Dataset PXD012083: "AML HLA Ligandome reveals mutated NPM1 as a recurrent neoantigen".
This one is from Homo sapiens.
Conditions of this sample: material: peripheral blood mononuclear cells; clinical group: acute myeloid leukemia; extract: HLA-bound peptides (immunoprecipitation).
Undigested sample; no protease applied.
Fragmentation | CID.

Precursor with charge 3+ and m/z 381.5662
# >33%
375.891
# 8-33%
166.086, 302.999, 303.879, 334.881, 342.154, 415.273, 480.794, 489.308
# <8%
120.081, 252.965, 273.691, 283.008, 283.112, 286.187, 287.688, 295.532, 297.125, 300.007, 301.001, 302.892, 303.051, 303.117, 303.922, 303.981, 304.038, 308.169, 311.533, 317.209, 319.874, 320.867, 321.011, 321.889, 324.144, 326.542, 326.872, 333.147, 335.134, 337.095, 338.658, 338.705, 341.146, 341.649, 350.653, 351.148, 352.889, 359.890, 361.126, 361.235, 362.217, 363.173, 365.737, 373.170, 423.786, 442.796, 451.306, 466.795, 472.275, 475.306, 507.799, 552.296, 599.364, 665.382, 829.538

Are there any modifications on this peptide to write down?
No, nothing to report.

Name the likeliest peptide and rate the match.
KLHVLRVMF (99%)

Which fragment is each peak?
120.081 (imm F), 166.086 (y(1)), 287.688 (b(5)-NH3²⁺), 297.125 (y(2)), 361.235 (b(3)-H2O), 362.217 (b(3)-NH3), 365.737 (b(6)-NH3²⁺), 375.891 (precursor-NH3³⁺), 415.273 (b(7)-NH3²⁺), 423.786 (b(7)²⁺), 480.794 (b(8)-NH3²⁺), 489.308 (b(8)²⁺), 507.799 (y(8)²⁺), 552.296 (y(4)), 665.382 (y(5)), 829.538 (b(7)-NH3)

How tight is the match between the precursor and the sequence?
Since the calculated m/z is 381.5671, the error works out to -2.3 ppm.